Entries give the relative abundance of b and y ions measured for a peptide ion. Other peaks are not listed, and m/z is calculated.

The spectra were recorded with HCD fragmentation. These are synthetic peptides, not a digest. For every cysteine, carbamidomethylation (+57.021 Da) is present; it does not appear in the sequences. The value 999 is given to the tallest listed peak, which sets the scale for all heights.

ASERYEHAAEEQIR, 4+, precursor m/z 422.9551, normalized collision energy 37
159.076 80 b2
175.119 729 y1
288.203 595 y2
416.262 248 y3
437.196 999 b7²⁺
444.220 67 b4
472.715 515 b8²⁺
508.233 197 b9²⁺
545.304 128 y4
572.755 70 b10²⁺
607.283 45 b5
623.297 16 y10²⁺
674.347 84 y5
736.326 400 b6
745.384 139 y6
816.421 93 y7
873.385 111 b7
944.422 32 b8

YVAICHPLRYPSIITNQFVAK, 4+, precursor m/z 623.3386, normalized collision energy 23
147.113 10 y1
218.150 7 y2
263.139 122 b2
334.176 12 b3
404.222 8 y7²⁺
460.764 13 y8²⁺
464.287 9 y4
524.278 10 b13³⁺
561.973 14 b14³⁺
583.002 7 y15³⁺
592.345 10 y5
595.655 8 b15³⁺
628.688 8 y16³⁺
676.356 7 b17³⁺
682.031 27 y17³⁺
706.388 24 y6
719.726 48 y18³⁺
729.372 22 b12²⁺
743.405 999 y19³⁺
776.428 100 y20³⁺
785.914 66 b13²⁺
807.436 52 y7
825.472 6 y14²⁺
842.456 20 b14²⁺
873.999 33 y15²⁺
892.979 6 b15²⁺
920.520 11 y8
942.528 10 y16²⁺
1014.030 8 b17²⁺
1022.543 11 y17²⁺

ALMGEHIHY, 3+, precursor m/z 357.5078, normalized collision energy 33
182.081 194 y1
185.128 119 b2
285.145 129 y4²⁺
319.140 999 y2
320.150 145 b6²⁺
349.666 25 y5²⁺
378.177 151 y6²⁺
432.224 153 y3
443.697 82 y7²⁺
569.283 169 y4
698.326 48 y5
755.347 329 y6
886.388 57 y7

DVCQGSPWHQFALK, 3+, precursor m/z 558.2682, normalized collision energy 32
147.113 999 y1
215.103 348 b2
260.197 470 y2
331.234 132 y3
372.214 65 y6²⁺
375.133 160 b3
465.253 63 y7²⁺
478.302 112 y4
513.780 690 y8²⁺
557.296 164 y9²⁺
585.806 442 y10²⁺
649.836 167 y11²⁺
729.851 693 y12²⁺
743.420 378 y6
929.499 144 y7
1026.552 389 y8
1113.584 81 y9
1170.605 180 y10

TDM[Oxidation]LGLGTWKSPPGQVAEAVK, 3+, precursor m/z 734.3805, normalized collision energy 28
147.113 150 y1
217.082 191 b2
246.181 37 y2
317.218 57 y3
364.117 472 b3
449.753 71 y9²⁺
477.201 78 b4
498.280 999 y10²⁺
517.298 55 y5
534.223 118 b5
541.796 77 y11²⁺
560.279 55 b10²⁺
603.795 84 b11²⁺
605.843 112 y12²⁺
616.366 46 y6
647.307 178 b6
652.321 51 b12²⁺
698.883 70 y13²⁺
729.358 112 b14²⁺
749.407 100 y14²⁺
777.917 463 y15²⁺
801.446 62 y8
834.459 187 y16²⁺
862.970 663 y17²⁺
898.499 444 y9
919.512 328 y18²⁺
993.030 148 y19²⁺
995.552 460 y10
1050.543 65 y20²⁺
1082.584 267 y11
1206.582 143 b11

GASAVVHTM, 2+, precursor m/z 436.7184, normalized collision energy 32
129.066 545 b2
150.058 89 y1
216.098 270 b3
251.106 211 y2
287.135 86 b4
293.655 78 y5²⁺
329.173 16 y6²⁺
362.193 10 b8²⁺
386.203 25 b5
388.165 999 y3
487.233 442 y4
586.302 497 y5
622.331 13 b7
657.339 209 y6
744.371 170 y7

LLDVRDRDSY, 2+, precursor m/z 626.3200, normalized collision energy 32
182.081 88 y1
227.175 57 b2
269.113 32 y2
342.202 51 b3
406.188 13 y6²⁺
434.754 32 b7²⁺
455.723 999 y7²⁺
492.267 348 b8²⁺
513.236 71 y8²⁺
535.783 57 b9²⁺
540.241 101 y4
569.778 31 y9²⁺
597.372 16 b5
655.268 55 y5
712.399 68 b6